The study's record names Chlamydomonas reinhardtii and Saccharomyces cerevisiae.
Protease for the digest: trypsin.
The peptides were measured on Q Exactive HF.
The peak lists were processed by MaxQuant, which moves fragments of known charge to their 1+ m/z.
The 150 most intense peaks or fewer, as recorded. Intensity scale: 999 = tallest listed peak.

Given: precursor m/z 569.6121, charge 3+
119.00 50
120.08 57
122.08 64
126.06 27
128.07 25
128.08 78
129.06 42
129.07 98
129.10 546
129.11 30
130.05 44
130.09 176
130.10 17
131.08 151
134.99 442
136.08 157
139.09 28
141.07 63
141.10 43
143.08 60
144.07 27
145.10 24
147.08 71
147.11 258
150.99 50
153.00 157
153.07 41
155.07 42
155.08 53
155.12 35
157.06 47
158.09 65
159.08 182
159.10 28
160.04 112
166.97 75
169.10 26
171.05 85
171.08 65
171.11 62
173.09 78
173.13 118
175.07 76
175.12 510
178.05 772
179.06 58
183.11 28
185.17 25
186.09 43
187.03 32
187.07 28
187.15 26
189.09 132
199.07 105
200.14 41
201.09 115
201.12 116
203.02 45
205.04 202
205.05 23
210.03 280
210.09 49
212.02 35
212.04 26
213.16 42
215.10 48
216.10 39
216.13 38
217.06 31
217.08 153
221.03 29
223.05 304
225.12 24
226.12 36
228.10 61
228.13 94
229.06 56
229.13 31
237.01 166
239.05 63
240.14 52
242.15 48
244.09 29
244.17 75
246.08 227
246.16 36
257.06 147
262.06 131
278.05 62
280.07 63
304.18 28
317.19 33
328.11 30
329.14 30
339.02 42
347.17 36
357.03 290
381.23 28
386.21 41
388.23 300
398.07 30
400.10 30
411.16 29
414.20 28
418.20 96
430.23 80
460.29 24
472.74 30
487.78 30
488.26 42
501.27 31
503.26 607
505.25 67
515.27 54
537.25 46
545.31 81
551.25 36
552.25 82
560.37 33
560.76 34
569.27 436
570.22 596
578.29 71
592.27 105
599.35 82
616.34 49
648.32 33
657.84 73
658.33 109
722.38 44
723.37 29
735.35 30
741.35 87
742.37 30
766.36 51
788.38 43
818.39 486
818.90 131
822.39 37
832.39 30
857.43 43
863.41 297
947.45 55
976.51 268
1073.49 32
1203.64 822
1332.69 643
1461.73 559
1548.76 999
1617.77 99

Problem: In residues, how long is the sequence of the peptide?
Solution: 15 residues.

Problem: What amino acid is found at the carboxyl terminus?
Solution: Arginine, R.

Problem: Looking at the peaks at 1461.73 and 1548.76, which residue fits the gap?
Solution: They sit 87.03 apart, and that matches serine (S) (residue mass 87.03).

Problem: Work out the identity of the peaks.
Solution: 175.12 = y1, 560.37 = y4, 976.51 = y8, 545.31 = y9^2, 1203.64 = y10, 1332.69 = y11, 1461.73 = y12, 1548.76 = y13, 818.39 = y14^2, 159.08 = b2, 158.09 = y1-NH3, 657.84 = y11-H2O^2, 658.33 = y11-NH3^2, 766.36 = y13-NH3^2, 1617.77 = y14-H2O, 141.07 = b2-H2O, 228.10 = b3-H2O, 131.08 = a2, 129.11 = Imm-R, 818.90 = y14^2+i

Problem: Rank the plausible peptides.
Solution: ASSEENISEAEKTRR (confidence 90%)